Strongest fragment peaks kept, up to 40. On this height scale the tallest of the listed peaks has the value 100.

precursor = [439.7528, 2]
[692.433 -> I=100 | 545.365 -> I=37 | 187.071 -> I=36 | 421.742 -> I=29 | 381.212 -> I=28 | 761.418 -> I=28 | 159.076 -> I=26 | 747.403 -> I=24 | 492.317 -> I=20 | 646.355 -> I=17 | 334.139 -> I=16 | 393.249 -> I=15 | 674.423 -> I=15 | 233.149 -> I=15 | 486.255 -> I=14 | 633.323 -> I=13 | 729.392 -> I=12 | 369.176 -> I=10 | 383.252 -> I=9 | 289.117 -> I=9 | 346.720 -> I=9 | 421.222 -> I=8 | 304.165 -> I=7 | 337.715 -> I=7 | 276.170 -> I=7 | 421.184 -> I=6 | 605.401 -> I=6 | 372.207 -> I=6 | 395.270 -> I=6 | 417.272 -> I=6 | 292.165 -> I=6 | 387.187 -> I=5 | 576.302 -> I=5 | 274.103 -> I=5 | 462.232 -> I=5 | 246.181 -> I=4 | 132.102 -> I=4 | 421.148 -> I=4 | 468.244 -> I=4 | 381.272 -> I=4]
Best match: DAFKIATL (90%)
PTMs: none | Theoretical neutral mass: 877.4909 Da | Error: +0.1 ppm | Bonds covered: 5 of 7 | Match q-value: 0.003 | Organism: Homo sapiens | Order not shown by the fragments: D1-A2, I5-A6
Explained peaks:
132.102: y1
159.076: a2
187.071: b2
233.149: y2
276.170: internal FK
334.139: b3
337.715: y6-H2O²⁺
346.720: y6²⁺
417.272: y4
462.232: b4
545.365: y5
646.355: b6
674.423: y6-H2O
692.433: y6
729.392: b7-H2O
747.403: b7
Probable second peptide in the scan: DASLVFKV, 2+, precursor 439.75. Ions: y2 246.181, b3 274.103, b4 387.187, y3 393.249, b5 486.255, y4 492.317, y5 605.401, b6 633.323, b7 761.418

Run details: The sample is from Homo sapiens. Recorded for this sample: extract: HLA ligand immunoaffinity purification; method: Orbitrap Fusion Lumos DDA. Note that the peptides were measured with no protease digestion. Method used for fragmentation: CID.